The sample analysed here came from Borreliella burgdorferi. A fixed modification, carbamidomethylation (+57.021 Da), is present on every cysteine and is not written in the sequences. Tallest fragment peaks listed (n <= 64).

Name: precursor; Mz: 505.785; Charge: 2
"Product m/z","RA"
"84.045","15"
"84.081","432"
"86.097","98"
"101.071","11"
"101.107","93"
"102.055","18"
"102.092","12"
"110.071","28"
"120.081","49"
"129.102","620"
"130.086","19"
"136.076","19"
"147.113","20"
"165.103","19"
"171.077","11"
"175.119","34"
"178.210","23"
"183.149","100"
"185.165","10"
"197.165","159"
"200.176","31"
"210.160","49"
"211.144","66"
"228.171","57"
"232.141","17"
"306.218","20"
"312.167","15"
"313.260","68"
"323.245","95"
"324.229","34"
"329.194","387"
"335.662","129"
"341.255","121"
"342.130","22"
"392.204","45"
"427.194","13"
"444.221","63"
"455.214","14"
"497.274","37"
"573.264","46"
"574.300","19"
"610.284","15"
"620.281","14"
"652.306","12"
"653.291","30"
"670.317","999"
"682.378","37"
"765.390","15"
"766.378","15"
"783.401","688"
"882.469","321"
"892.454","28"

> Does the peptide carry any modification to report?
Yes; phosphorylation on S5.

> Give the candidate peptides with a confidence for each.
{"KVLVS(+79.97)KEK": "strong, 95%"}

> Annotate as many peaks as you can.
147.113	y1
670.317	y5
335.662	y5 2+
783.401	y6
392.204	y6 2+
882.469	y7
228.171	b2
341.255	b3
129.102	y1-H2O
130.086	y1-NH3
652.306	y5-H2O
653.291	y5-NH3
765.390	y6-H2O
766.378	y6-NH3
210.160	b2-H2O
211.144	b2-NH3
323.245	b3-H2O
324.229	b3-NH3
101.107	a1
200.176	a2
313.260	a3
497.274	p-NH3 2+
84.045	E-H2O immonium
84.081	K-NH3 immonium
86.097	L/I immonium
102.055	E immonium

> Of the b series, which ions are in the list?
b2 and b3.

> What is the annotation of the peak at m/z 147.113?
The ion observed at m/z 147.113 is y1. It represents the last residue (K), charge 1+.

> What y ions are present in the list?
y1, y5, y6 and y7.